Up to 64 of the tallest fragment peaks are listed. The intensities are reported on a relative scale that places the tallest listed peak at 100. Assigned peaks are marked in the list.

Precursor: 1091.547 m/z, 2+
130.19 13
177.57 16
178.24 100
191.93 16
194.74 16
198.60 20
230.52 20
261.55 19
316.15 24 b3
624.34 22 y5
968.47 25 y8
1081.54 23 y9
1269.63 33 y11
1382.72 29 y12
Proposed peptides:
- VDTLDQQLTSITNENSYLK: 90%
Modifications: none; Bond coverage: 6 of 18; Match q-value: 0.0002; Protein: GRIP and coiled-coil domain-containing protein 2-like isoform X1 (LOC113492738, A0A7E5VCZ7); Position in protein: 351-369

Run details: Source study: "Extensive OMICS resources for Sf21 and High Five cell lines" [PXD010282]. Species listed for the study: Spodoptera frugiperda and Trichoplusia ni. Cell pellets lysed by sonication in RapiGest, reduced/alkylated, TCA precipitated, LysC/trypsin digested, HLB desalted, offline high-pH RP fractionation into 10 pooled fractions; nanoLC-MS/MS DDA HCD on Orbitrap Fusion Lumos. The sample: strain: High Five; material: cells; extract: tryptic peptides, high pH reversed-phase prefractionated; method: MaxQuant Andromeda peak list, HCD FTMS. The protein sample was treated with trypsin for digestion. Peaks come from MaxQuant's processed lists, in which most multiply charged fragments are given as 1+.